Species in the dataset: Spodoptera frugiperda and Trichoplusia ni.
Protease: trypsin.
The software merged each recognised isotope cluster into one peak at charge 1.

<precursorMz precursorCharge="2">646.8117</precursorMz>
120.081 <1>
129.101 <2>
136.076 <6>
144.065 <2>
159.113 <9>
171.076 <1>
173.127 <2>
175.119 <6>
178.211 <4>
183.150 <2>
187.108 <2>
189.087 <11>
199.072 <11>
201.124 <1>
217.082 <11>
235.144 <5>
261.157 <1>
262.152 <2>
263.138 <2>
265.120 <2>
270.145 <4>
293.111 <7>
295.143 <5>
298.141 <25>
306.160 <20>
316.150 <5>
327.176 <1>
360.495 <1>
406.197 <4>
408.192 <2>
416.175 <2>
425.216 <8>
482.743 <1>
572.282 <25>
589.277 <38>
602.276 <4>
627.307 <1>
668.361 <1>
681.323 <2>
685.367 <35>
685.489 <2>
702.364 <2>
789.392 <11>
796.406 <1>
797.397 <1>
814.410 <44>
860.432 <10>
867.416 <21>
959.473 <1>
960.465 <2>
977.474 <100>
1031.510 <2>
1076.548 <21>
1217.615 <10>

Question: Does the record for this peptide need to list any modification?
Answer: No, none.

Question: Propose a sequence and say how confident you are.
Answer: DTVYELFYSR
Confidence: confident, 99%
Competing matches: none found

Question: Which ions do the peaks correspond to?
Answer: 120.081 F immonium, 136.076 Y immonium, 173.127 int. TV-28, 175.119 y1, 189.087 a2, 199.072 b2-18, 201.124 int. TV, 217.082 b2, 235.144 int. VY-28, 262.152 y2, 263.138 int. VY, 265.120 int. YE-28, 293.111 int. YE, 298.141 b3-18, 316.150 b3, 406.197 int. YEL, 408.192 y3-17, 425.216 y3, 572.282 y4, 685.367 y5, 796.406 y6-18, 814.410 y6, 959.473 y7-18, 977.474 y7, 1076.548 y8

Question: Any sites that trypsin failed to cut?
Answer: Zero.

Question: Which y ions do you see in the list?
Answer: y1, y2, y3, y4, y5, y6, y7 and y8.

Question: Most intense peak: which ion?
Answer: That peak, m/z 977.474, is y7: the last 7 residues (YELFYSR), charge 1+.

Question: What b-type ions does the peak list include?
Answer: b2 and b3.